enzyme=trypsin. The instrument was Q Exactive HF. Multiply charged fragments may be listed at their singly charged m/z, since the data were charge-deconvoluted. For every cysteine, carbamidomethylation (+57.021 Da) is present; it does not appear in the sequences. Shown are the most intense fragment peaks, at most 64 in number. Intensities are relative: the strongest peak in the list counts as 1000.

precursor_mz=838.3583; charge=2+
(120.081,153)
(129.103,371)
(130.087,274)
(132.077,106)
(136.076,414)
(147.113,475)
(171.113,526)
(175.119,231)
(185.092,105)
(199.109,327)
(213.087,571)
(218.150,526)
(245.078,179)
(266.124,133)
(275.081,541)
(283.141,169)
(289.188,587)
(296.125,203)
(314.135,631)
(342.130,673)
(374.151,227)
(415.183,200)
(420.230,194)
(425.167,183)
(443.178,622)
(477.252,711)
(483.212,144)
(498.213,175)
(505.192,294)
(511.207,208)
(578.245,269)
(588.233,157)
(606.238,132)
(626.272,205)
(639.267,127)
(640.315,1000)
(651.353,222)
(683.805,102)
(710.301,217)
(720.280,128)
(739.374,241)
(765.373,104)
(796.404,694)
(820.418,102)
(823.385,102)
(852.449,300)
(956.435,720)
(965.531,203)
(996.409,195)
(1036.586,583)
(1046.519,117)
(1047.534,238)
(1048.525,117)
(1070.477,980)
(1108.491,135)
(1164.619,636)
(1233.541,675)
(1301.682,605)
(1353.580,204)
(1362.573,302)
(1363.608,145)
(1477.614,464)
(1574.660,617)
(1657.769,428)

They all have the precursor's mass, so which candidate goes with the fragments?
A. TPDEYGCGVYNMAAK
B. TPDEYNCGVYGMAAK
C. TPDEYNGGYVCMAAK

B = TPDEYNCGVYGMAAK. Count the b and y ions that match: 14 for A, 19 for B and 15 for C.

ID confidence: 99%
Assigned peaks: 640.315: y6 | 1070.477: y10 | 956.435: y9 | 477.252: y5 | 796.404: y8 | 1233.541: y11 | 342.130: internal PDE | 314.135: b3 | 443.178: b4 | 1574.660: y14 | 289.188: y3 | 213.087: internal PD | 275.081: internal NC | 171.113: a2 | 218.150: y2 | 147.113: y1 | 1477.614: y13 | 136.076: imm. Y | 129.103: y1-H2O | 199.109: b2 | 1362.573: y12 | 505.192: internal PDEY | 130.087: y1-NH3 | 578.245: a5 | 739.374: y7 | 296.125: b3-H2O | 415.183: a4 | 420.230: y4 | 425.167: b4-H2O | 245.078: internal DE | 588.233: b5-H2O | 606.238: b5 | 720.280: b6 | 185.092: internal PD-CO